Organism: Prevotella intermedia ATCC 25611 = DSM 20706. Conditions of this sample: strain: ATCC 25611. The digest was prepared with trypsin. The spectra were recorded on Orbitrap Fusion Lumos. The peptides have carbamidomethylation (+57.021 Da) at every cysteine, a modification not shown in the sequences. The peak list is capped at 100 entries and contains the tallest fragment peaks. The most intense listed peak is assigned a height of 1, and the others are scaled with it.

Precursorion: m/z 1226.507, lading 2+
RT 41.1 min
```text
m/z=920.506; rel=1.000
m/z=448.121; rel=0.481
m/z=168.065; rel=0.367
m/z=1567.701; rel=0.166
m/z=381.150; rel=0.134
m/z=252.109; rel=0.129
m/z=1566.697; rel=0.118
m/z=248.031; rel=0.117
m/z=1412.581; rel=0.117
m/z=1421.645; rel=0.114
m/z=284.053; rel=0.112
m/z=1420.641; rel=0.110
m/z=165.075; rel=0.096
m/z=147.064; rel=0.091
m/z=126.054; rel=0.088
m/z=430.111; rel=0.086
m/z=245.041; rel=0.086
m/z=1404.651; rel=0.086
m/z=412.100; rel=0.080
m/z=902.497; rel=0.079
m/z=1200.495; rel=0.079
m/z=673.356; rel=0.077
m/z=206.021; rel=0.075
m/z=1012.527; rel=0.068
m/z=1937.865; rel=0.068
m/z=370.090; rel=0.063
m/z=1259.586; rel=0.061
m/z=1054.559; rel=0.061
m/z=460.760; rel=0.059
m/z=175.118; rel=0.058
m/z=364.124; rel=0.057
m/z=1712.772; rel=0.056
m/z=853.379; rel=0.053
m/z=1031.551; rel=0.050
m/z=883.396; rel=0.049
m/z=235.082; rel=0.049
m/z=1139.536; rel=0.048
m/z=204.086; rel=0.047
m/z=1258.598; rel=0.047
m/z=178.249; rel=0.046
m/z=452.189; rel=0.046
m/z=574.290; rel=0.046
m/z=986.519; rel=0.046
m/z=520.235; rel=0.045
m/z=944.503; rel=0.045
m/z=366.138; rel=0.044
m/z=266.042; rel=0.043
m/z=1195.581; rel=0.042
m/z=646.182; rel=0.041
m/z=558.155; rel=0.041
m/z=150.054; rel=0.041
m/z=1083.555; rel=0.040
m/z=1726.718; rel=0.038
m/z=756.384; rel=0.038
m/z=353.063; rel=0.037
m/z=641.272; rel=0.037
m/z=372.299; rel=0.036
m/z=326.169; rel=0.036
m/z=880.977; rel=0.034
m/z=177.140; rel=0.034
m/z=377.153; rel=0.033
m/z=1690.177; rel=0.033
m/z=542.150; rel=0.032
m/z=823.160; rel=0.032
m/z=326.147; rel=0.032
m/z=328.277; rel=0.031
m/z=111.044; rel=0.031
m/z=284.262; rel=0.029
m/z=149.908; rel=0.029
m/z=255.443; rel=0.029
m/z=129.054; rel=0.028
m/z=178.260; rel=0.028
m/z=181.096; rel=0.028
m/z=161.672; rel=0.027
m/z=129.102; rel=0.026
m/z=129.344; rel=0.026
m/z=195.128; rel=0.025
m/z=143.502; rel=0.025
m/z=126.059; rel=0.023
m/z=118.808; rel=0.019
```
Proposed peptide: YGTADFAQWPDHNQWDESER [90%]
Mods: none | Chemical formula: C108H142N30O37 | Monoisotopic mass: 2451.0152 Da | Observed mass: 2450.999 Da | Stretches of unproven order: Y1-A7, Q8-W9, P10-D11, H12-D16, E17-E19
Annotation: [(1412.581, "y11"), (1200.495, "y9"), (175.118, "y1"), (520.235, "y4"), (1726.718, "y13")]